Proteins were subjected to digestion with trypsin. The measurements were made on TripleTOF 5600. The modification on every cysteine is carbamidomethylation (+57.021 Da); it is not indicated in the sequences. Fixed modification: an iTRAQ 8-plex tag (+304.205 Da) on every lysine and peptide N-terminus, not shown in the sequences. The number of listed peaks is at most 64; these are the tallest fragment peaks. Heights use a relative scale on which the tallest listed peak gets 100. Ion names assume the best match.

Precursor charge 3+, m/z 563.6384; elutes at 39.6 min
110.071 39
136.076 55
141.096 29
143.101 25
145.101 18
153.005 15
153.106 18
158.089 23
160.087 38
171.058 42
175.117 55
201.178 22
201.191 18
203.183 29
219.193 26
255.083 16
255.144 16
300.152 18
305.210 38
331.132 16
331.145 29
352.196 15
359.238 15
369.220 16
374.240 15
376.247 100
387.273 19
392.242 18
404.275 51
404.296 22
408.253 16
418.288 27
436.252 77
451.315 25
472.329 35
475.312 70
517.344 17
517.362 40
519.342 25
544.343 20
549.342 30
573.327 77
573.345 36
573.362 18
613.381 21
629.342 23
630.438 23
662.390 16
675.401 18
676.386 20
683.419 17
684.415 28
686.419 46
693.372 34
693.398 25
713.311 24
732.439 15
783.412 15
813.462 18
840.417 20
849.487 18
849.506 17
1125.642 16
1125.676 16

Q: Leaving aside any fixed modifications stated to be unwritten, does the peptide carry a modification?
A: Modified: yes (oxidation on M5).

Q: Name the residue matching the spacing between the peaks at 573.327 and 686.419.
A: Taking the difference yields 113.092, in agreement with leucine or isoleucine (L/I), residue mass 113.084.

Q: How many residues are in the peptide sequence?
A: It contains 12 residues.

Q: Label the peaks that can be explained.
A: 175.12: y1; 387.27: y3; 573.33: y5; 686.42: y6; 849.49: y7; 436.25: b1; 549.34: b2; 693.40: b4; 840.42: b5; 408.25: a1; 136.08: imm Y; 305.21: intact tag

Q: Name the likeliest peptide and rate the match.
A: MISGM(ox)YLGEIVR (near certain)

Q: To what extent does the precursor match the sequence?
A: With a calculated m/z of 563.6387, the error comes to -0.6 ppm.

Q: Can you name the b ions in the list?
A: b1, b2, b4 and b5.

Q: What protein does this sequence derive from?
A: Hexokinase-3 (Hk3, Q3TRM8), residues 749 to 760; it is shared, with other genes numbering 2.

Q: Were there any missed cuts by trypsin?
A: No, none.